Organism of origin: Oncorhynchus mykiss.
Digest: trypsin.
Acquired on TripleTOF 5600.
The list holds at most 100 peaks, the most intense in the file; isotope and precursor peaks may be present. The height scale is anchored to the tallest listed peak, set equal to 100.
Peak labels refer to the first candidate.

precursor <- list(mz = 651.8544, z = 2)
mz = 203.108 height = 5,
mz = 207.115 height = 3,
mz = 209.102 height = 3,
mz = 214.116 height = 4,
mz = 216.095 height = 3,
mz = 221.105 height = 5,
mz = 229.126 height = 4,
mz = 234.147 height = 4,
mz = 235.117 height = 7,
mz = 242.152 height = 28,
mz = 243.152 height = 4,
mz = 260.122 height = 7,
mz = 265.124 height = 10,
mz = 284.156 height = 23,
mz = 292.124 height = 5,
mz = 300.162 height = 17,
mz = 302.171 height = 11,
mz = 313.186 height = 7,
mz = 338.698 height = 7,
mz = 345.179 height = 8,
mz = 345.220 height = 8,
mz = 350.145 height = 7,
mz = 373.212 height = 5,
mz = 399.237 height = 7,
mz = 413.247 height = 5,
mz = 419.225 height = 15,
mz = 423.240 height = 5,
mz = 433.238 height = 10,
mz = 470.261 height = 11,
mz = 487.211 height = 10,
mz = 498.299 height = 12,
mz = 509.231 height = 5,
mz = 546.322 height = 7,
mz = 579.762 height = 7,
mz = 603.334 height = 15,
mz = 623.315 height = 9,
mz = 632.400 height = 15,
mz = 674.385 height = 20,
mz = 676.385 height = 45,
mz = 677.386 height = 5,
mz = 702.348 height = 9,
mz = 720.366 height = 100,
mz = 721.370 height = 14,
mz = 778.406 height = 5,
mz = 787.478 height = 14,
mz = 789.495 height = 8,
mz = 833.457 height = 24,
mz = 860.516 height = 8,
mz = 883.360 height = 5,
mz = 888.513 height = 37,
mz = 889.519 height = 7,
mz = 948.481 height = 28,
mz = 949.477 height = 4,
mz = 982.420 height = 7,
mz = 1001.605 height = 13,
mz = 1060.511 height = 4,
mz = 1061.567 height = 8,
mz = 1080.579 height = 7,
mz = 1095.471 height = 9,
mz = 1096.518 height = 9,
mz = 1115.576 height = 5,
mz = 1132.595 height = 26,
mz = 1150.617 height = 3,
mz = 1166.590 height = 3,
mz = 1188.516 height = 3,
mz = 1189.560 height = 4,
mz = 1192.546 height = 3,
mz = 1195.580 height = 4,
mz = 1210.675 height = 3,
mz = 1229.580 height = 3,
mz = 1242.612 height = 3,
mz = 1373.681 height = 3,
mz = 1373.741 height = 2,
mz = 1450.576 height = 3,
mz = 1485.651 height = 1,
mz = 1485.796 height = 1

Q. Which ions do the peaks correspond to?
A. y2 = 234.147, b3 = 242.152, y3-NH3 = 345.179, y4 = 419.225, b5 = 470.261, y6 = 623.315, y7-H2O = 702.348, y7 = 720.366, y7 isotope = 721.370, y8 = 833.457, y9 = 948.481, y9 isotope = 949.477, y10 = 1061.567, y11-NH3 = 1115.576, y11 = 1132.595

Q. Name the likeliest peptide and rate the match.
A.
1. AVAIDLPGFGQSK: confident

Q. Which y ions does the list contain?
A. y2, y4, y6, y7, y8, y9, y10 and y11.

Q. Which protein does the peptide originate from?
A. Putative protein-lysine deacylase ABHD14B (A0A8C7PIQ1), residues 65 to 77 (not unique: other genes encoding it, 2).

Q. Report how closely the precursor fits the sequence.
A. Theoretical m/z 651.8563; mass error -2.8 ppm.

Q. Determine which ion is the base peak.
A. The signal at m/z 720.366 is annotated y7: the last 7 residues (PGFGQSK), charge 1+.